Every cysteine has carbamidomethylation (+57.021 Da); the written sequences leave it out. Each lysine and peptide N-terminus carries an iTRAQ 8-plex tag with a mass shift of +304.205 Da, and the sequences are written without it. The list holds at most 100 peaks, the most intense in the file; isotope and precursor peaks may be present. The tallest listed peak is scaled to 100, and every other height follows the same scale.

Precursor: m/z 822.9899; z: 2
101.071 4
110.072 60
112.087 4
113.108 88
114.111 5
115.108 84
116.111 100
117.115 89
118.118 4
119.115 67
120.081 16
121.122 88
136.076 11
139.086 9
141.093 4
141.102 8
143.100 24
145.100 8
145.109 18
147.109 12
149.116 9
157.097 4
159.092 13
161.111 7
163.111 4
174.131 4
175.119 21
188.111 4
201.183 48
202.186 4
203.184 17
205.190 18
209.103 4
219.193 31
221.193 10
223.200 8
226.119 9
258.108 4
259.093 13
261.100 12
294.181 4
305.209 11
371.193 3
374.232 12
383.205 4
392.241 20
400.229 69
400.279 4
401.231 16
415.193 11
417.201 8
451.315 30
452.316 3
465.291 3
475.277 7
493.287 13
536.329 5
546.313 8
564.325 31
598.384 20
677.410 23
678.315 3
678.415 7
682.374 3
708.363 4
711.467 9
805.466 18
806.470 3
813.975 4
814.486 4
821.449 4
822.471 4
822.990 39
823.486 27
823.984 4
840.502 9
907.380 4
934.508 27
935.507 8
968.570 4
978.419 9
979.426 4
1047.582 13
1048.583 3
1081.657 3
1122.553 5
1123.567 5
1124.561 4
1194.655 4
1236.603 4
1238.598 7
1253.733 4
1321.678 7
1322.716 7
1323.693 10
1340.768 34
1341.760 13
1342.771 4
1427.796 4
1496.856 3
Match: STAIQELFK
Est. probability: 99%
PTMs: only the fixed ones
Chemical formula: C61[13C]14H125N17[15N]2O21
Calculated mass: 1643.9708 Da
Mass error: -3.4 ppm
Intensity explained: 56%
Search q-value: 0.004
Observed mass: 1643.965 Da
Termini: one end was not made by the enzyme
Order taken from the database: none
Annotation: 451.315 y1, 598.384 y2, 711.467 y3, 840.502 y4, 968.570 y5, 1081.657 y6, 1253.733 y8, 392.241 b1, 493.287 b2, 564.325 b3, 677.410 b4, 805.466 b5, 934.508 b6, 1047.582 b7, 1194.655 b8, 475.277 b2-H2O, 546.313 b3-H2O, 465.291 a2, 536.329 a3, 813.975 parent-H2O++, 822.990 parent++, 371.193 int IQE, 101.071 Q immonium, 305.209 tag ion, 113.108 reporter ion, 114.111 reporter ion, 115.108 reporter ion, 116.111 reporter ion, 117.115 reporter ion, 118.118 reporter ion, 119.115 reporter ion, 121.122 reporter ion, 452.316 y1 isotope, 678.415 b4 isotope, 806.470 b5 isotope, 823.486 parent++ isotope, 823.984 parent++ 2nd isotope, 935.507 b6 isotope, 1048.583 b7 isotope

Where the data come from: The enzyme used for digestion was trypsin. Measurements were performed with Q Exactive as the instrument.